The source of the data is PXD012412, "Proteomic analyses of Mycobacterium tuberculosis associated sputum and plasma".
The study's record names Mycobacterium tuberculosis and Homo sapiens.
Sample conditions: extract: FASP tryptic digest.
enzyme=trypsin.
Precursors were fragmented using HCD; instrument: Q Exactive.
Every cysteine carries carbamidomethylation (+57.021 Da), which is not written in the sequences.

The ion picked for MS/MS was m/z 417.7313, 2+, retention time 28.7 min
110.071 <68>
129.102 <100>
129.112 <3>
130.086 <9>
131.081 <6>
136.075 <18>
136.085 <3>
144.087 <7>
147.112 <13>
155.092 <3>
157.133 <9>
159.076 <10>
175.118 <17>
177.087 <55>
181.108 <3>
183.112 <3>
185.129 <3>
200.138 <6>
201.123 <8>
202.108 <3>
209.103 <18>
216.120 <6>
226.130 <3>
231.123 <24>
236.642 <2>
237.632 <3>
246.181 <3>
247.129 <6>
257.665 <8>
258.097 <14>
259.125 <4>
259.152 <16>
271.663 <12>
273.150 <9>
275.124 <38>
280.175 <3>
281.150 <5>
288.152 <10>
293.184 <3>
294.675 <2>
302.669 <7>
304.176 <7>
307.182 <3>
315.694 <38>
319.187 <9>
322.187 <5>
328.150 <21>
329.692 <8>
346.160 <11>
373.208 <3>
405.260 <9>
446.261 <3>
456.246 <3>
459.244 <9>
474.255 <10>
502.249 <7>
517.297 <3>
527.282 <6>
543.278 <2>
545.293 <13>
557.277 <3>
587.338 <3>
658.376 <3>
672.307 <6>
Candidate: AKHHAISA (0.90)
Calculated monoisotopic mass: 833.4508 Da; Share of listed intensity explained: 33%; Backbone bonds with an ion: 5 of 7; Measured neutral mass: 833.448 Da; Specificity: one end was not made by the enzyme; Order not shown by the fragments: A1-K2
Peak annotations: 177.087: y2, 200.138: b2, 474.255: b4, 237.632: b4²⁺, 545.293: b5, 273.150: b5²⁺, 658.376: b6, 329.692: b6²⁺, 373.208: b7²⁺, 159.076: y2-H2O, 183.112: b2-NH3, 319.187: b3-H2O, 456.246: b4-H2O, 527.282: b5-H2O, 446.261: a4, 517.297: a5, 322.187: internal HAI, 346.160: internal HHA, 459.244: internal HHAI, 110.071: Imm-H